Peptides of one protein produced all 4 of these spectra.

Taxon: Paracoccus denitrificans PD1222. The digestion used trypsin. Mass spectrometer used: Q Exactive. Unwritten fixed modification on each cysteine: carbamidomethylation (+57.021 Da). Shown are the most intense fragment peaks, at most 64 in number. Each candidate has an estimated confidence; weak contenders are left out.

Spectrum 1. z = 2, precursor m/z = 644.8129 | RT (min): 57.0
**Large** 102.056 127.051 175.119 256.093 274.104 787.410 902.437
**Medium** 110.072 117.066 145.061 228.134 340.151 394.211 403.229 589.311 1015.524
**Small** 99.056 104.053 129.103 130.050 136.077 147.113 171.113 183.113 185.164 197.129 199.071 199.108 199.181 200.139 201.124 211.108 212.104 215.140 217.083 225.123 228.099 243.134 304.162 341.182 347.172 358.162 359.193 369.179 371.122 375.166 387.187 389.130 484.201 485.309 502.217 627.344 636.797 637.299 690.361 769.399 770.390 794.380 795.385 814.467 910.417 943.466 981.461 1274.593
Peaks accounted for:
ion	m/z
immonium E	102.056
a2	117.066
b2-H2O	127.051
b2	145.061
internal-PT-CO	171.113
y1	175.119
internal-SE-H2O	199.071
internal-PT	199.108
internal-EL-CO	215.140
internal-SE	217.083
internal-EL-H2O	225.123
internal-EL	243.134
b3-H2O	256.093
b3	274.104
y2	304.162
internal-ELD-H2O	340.151
internal-ELD	358.162
a4	359.193
b4-H2O	369.179
b4	387.187
y6++	394.211
y3	403.229
b5-H2O	484.201
b5	502.217
y4	589.311
y5	690.361
y6-H2O	769.399
y6-NH3	770.390
y6	787.410
y7	902.437
y8	1015.524
Call: GSELDPTWVER
Probability correct: 0.99

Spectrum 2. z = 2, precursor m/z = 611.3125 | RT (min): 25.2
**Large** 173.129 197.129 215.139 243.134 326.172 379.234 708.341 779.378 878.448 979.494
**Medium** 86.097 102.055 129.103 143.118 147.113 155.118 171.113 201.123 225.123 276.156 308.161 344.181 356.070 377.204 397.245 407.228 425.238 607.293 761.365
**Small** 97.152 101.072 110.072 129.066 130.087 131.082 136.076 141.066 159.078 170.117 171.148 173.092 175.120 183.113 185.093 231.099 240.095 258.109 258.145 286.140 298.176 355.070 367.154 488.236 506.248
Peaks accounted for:
ion	m/z
immonium L/I	86.097
a1	102.055
y1-H2O	129.103
y1-NH3	130.087
internal-VA-CO	143.118
y1	147.113
internal-VA	171.113
internal-AT	173.092
internal-TV-CO	173.129
internal-TV-H2O	183.113
internal-TV	201.123
a2	215.139
b2-H2O	225.123
internal-TE	231.099
b2	243.134
y2-H2O	258.145
y2	276.156
b3-H2O	326.172
b3	344.181
y3	377.204
b4-H2O	425.238
y4-H2O	488.236
y4	506.248
y5	607.293
y6	708.341
y7-H2O	761.365
y7	779.378
y8	878.448
y9	979.494
Call: ELTVATTETEK
Probability correct: 0.99

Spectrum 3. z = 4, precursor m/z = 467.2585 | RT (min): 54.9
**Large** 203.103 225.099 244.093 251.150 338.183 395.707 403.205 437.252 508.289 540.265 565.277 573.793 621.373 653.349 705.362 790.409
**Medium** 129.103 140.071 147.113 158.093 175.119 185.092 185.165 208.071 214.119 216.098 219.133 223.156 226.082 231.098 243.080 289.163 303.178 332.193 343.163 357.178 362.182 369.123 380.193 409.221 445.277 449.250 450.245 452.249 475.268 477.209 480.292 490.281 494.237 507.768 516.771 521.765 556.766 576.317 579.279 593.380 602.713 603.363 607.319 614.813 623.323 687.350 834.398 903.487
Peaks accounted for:
ion	m/z
y1-NH3	158.093
y1	175.119
internal-VN	214.119
internal-NE-CO	216.098
internal-HI-CO	223.156
b2	225.099
internal-NE-H2O	226.082
internal-NE	244.093
internal-HI	251.150
y2	289.163
b3	338.183
internal-VNE	343.163
internal-NEL	357.178
internal-ELH-H2O	362.182
internal-ELH	380.193
y6++	395.707
y3	403.205
b4	437.252
y7++	452.249
a5	480.292
b5-H2O	490.281
internal-NELH	494.237
y8-H2O++	507.768
b5	508.289
y8++	516.771
y4	540.265
y9-NH3++	565.277
y9++	573.793
a6	593.380
b6-H2O	603.363
y10-NH3++	614.813
b6	621.373
y10++	623.323
y5	653.349
y6	790.409
y7	903.487
Call: SHIVALVNELHLHNNR
Probability correct: 0.99

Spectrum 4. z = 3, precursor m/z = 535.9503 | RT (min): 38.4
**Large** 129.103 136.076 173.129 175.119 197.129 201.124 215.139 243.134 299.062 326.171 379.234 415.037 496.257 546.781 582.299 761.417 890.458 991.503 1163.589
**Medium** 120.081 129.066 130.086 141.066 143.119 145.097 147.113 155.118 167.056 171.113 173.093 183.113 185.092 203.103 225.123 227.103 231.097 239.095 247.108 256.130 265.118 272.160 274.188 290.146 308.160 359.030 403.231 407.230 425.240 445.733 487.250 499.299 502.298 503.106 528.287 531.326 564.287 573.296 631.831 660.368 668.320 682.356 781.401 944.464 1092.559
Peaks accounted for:
ion	m/z
internal-VA-CO	143.119
internal-AT-CO	145.097
internal-VA	171.113
internal-AT	173.093
internal-TV-CO	173.129
y1	175.119
internal-TV-H2O	183.113
internal-TT-H2O	185.092
internal-TV	201.124
internal-TT	203.103
a2	215.139
b2-H2O	225.123
internal-TE	231.097
b2	243.134
internal-TVA	272.160
y2	290.146
b3-H2O	326.171
y3	403.231
b4-H2O	425.240
y7++	445.733
y8-H2O++	487.250
y8++	496.257
y4	531.326
y9++	546.781
y10-H2O++	573.296
y10++	582.299
y11++	631.831
y5	660.368
y12++	682.356
y6	761.417
y7	890.458
y8	991.503
y9	1092.559
y10	1163.589
Call: ELTVATTETEKLDR
Probability correct: 0.99

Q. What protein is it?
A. RNA polymerase sigma factor RpoD (rpoD, A1B9E4).

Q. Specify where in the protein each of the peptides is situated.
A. ELTVATTETEK (97-107), ELTVATTETEKLDR (97-110), SHIVALVNELHLHNNR (301-316), GSELDPTWVER (358-368).

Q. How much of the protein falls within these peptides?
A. 6% of the sequence (41 out of 664 residues).